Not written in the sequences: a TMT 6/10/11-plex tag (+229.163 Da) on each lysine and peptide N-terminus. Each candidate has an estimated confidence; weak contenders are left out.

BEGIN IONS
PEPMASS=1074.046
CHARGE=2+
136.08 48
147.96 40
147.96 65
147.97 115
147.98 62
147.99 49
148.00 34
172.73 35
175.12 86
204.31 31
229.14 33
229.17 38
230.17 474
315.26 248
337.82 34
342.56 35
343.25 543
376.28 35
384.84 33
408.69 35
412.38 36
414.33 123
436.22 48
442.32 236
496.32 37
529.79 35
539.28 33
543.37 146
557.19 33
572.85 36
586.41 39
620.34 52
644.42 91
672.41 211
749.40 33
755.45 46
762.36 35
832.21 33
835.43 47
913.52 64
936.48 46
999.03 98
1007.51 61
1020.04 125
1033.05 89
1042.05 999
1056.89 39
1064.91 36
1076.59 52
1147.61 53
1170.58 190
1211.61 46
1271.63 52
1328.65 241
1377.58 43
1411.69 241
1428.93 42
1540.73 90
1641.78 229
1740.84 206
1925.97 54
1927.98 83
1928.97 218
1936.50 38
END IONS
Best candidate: LVTEM[Oxidation]GTYATQSALSSSR
Match probability: 0.99
Competing matches: n/a
Modified residues: oxidation on M5; Intensity explained: 72%; Bonds covered: 13 of 17; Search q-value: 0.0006; Protein match: Coatomer subunit beta (COPB1, A0A8C0T686); Taxon: Canis lupus; Residues whose order the peaks leave open: Q11-S12, A13-L14
Fragment assignments: 136.08 (immonium Y), 175.12 (y1), 230.17 (whole tag), 315.26 (a1), 343.25 (b1), 414.33 (a2), 436.22 (y4), 442.32 (b2), 543.37 (b3), 620.34 (y6), 644.42 (a4), 672.41 (b4), 755.45 (b5-CH4SO), 835.43 (y8), 913.52 (b7-CH4SO), 936.48 (y9), 1007.51 (y10), 1042.05 (prec-CH4SO++), 1076.59 (b8-CH4SO), 1147.61 (b9-CH4SO), 1170.58 (y11), 1211.61 (b9), 1271.63 (y12), 1328.65 (y13), 1411.69 (y14-CH4SO), 1540.73 (y15-CH4SO), 1641.78 (y16-CH4SO), 1740.84 (y17-CH4SO)

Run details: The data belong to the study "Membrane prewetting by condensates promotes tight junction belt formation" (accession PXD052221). In terms of species, the sample is from Canis lupus familiaris. Time-resolved APEX2 proximity proteomics of ZO-1 in MDCK-II cells after a calcium switch, to follow how tight junction composition changes during belt assembly. Samples are compared with the calcium-depleted state (time zero) using TMT10plex labelling. Sample conditions: strain: MDCK-II. Proteins were cut into peptides with trypsin. The measurements were made on Orbitrap Fusion Lumos.